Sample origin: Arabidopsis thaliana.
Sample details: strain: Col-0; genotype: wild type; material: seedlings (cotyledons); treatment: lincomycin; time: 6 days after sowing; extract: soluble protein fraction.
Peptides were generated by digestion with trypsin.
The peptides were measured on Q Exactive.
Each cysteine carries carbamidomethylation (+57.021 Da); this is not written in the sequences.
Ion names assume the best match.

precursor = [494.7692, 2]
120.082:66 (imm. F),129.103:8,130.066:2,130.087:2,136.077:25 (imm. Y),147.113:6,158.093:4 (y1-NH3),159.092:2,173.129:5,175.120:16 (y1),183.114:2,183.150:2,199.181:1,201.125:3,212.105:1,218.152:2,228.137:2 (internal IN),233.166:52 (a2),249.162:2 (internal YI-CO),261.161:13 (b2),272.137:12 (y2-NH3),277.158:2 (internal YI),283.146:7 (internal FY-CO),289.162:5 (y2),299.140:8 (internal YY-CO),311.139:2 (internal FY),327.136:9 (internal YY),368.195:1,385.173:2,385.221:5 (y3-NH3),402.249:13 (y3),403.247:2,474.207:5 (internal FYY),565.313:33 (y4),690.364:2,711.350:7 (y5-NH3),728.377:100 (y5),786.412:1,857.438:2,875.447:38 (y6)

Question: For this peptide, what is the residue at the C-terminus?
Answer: Arginine (R).

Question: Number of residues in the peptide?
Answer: 7 residues long.

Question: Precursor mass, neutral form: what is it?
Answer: Applying (m/z − 1.00728) × 2 yields 987.524 Da.

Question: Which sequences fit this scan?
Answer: IFYYINR [0.99]

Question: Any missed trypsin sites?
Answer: None present.